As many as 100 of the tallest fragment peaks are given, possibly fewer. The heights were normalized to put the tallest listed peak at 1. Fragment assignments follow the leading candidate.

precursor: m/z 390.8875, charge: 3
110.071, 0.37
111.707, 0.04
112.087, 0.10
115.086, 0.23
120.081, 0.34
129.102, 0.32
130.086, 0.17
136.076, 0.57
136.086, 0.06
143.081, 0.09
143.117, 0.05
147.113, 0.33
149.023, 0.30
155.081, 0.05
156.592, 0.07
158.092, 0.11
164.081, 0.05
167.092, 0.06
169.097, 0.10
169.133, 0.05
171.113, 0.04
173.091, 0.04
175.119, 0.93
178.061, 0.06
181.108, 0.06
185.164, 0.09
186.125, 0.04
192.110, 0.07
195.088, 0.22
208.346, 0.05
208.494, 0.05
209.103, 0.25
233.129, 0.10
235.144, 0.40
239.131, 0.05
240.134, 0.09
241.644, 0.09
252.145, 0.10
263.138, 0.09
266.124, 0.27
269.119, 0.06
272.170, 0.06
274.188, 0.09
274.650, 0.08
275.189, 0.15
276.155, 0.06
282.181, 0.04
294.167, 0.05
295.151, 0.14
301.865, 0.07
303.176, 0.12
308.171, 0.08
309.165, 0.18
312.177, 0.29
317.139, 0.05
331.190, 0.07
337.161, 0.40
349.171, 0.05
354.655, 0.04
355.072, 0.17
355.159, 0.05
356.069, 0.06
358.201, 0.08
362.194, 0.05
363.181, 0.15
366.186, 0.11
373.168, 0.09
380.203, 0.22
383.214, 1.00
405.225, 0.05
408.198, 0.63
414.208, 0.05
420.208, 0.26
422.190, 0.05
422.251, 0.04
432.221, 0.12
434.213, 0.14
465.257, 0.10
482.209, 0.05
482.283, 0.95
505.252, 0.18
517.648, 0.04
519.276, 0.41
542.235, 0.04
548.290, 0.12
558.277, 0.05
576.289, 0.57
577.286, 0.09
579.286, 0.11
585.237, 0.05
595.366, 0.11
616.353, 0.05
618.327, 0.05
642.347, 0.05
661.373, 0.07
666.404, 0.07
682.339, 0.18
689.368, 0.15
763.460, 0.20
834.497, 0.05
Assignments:
- y1 +R, 175.119
- y2 +H, 312.177
- y2++, 156.592
- y3 +A, 383.214
- y3++, 192.110
- y4 +V, 482.283
- y4++, 241.644
- y5 +I, 595.366
- y6 +A, 666.404
- y7 +P, 763.460
- y8 +A, 834.497
- b2 +AA, 143.081
- b4 +GH, 337.161
- b5 +A, 408.198
- b6 +P, 505.252
- b7 +A, 576.289
- b8 +I, 689.368
- y1-NH3, 158.092
- y2-H2O, 294.167
- y2-NH3, 295.151
- y3-NH3, 366.186
- y4-NH3, 465.257
- y4-NH3++, 233.129
- b7-H2O, 558.277
- a2, 115.086
- a4, 309.165
- a5, 380.203
- a7, 548.290
- a8, 661.373
- internal-VA-CO, 143.117
- internal-GH-CO, 167.092
- internal-AP, 169.097
- internal-VA, 171.113
- internal-HA-CO, 181.108
- internal-GH, 195.088
- internal-HA, 209.103
- internal-APA, 240.134
- internal-AGH, 266.124
- internal-PAI, 282.181
- internal-VAH, 308.171
- imm. H, 110.071
- imm. R-NH3, 112.087
Likeliest peptide: AAGHAPAIVAHR
Probability correct: 99%
Other contenders: n/a
Modifications: none; Molecular formula: C51H83N19O13; Mass error: -0.9 ppm; Matched intensity: 58%; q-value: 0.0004

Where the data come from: Proteins were cut into peptides with trypsin. Instrument: Q Exactive (fragmentation by HCD).